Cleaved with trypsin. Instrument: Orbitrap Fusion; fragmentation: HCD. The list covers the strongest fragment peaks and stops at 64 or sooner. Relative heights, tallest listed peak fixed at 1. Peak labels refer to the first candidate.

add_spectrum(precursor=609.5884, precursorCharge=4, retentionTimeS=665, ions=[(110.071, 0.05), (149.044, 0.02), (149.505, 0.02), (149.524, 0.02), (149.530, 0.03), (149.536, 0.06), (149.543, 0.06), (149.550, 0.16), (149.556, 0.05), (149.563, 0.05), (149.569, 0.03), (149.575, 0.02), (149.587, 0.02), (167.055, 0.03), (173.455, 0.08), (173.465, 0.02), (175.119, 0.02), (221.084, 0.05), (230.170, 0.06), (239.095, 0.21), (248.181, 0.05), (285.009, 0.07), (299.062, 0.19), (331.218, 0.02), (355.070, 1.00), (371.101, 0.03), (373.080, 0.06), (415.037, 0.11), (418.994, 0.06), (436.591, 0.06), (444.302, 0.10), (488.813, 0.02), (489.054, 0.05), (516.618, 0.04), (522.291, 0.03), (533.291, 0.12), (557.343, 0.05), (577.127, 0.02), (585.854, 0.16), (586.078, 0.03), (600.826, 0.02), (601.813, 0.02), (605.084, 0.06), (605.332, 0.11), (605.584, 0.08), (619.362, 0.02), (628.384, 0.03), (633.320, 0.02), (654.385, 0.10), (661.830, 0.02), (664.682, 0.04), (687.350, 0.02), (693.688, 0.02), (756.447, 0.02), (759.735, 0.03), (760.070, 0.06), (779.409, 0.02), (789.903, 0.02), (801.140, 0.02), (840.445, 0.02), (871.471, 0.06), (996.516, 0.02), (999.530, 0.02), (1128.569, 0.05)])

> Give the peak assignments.
619.362: y3 +ENK(tmt); 488.813: y4^2 +K(tmt); 557.343: y5^2 +H; 585.854: y6^2 +G; 654.385: y7^2 +H; 436.591: y7^3; 522.291: y9^3 +QE; 840.445: y10^2 +D; 996.516: y13^2 +PSQ; 664.682: y13^3; 331.218: b1 +(tmt)-T; 444.302: b2 +I; 628.384: b4 +PS; 756.447: b5 +Q; 871.471: b6 +D; 999.530: b7 +Q; 1128.569: b8 +E; 633.320: b9^2 +H; 661.830: b10^2 +G; 687.350: b14^3; 605.084: parent-H2O^4; 605.332: parent-NH3^4; 110.071: immonium H; 230.170: tag ion; 605.584: parent-NH3^4 iso1

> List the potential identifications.
(tmt)-TIPSQDQEHGHK(tmt)ENK(tmt)
Confidence: 0.99